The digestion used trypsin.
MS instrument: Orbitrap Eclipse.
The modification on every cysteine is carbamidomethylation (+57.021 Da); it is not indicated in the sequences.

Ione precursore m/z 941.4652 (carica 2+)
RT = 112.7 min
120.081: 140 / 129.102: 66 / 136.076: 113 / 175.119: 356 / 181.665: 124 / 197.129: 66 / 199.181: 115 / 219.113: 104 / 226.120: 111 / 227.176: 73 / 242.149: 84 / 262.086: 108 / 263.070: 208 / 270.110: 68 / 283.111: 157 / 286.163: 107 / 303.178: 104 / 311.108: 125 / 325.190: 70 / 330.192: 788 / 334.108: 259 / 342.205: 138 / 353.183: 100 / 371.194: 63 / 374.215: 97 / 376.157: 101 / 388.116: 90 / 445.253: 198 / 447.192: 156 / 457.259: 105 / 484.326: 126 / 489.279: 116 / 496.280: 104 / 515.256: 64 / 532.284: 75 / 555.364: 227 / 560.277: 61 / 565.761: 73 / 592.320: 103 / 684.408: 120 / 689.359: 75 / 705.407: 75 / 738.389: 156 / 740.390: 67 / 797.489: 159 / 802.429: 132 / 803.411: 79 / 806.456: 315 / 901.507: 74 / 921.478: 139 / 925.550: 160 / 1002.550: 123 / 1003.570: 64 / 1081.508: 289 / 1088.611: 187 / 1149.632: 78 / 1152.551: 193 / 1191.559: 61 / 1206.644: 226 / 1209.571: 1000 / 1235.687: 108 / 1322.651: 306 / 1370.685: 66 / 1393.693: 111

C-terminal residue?
That is arginine (R).

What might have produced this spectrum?
LLDM[Oxidation]ALGACDTLFAAQR
Assignment confidence: secure, 99%
Runners-up: none in contention

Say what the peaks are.
y11+ (1209.571); y1+ (175.119); y7+ (806.456); y12+ (1322.651); y9+ (1081.508); int(DM[Oxidation]A) (334.108); y4+ (445.253); y10+ (1152.551); int(LDM[Oxidation]A) (447.192); immonium F (120.081); y8+ (921.478); b3+ (342.205); a2+ (199.181); y13+ (1393.693); b5-CH4SO+ (496.280); y2+ (303.178); y5+ (592.320); int(LDM[Oxidation]) (376.157); y3+ (374.215); int(ALG) (242.149); y6+ (705.407); a5+ (532.284); b2+ (227.176); y11-H2O+ (1191.559); b5+ (560.277)

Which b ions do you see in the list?
b2, b3 and b5.

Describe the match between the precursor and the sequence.
The m/z should be 941.4635 in theory, so the error is +1.8 ppm.

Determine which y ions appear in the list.
y1, y2, y3, y4, y5, y6, y7, y8, y9, y10, y11, y12 and y13.